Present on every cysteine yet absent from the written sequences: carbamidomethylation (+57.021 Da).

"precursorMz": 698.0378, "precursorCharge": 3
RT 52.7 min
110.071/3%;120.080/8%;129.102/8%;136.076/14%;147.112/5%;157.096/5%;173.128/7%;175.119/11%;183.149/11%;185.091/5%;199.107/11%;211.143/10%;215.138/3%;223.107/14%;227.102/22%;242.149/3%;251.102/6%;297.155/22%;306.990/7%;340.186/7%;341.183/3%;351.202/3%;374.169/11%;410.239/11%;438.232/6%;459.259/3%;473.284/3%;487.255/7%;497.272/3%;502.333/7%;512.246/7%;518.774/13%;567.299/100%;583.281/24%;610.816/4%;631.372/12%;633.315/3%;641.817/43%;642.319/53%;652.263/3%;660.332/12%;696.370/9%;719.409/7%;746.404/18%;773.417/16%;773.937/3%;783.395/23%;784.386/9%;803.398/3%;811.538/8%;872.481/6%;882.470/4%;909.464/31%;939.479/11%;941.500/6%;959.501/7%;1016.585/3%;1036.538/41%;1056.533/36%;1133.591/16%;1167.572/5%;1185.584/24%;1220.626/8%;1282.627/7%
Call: PAQISYLVSPPGVSIASYSR
Chance of being right: 0.99
Could also be: n/a
Formula: C95H150N24O29; Calculated monoisotopic mass: 2091.1001 Da; Precursor error: -4.1 ppm; Explained intensity: 57%; Backbone bonds with an ion: 15 of 19; Source protein: Ly6/PLAUR domain-containing protein 4 (LYPD4, Q6UWN0); Species: Homo sapiens; Measured neutral mass: 2091.092 Da
What each peak is:
129.102  int(GV-CO)
136.076  imm Y
157.096  int(GV)
175.119  y1
185.091  int(SP)
223.107  int(SY-CO)
242.149  int(QI)
251.102  int(SY)
297.155  b3
341.183  int(PGVS)
351.202  int(PPGV)
410.239  b4
438.232  int(PPGVS)
497.272  b5
512.246  y4
518.774  y10++
567.299  y11++
583.281  y5
610.816  y12++
642.319  b6-H2O
660.332  b6
696.370  y6
773.417  b7
783.395  y7
872.481  b8
882.470  y8
939.479  y9
941.500  b9-H2O
1036.538  y10
1133.591  y11
1220.626  y12

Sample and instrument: Sampled organism(s): Homo sapiens. Method used for fragmentation: HCD.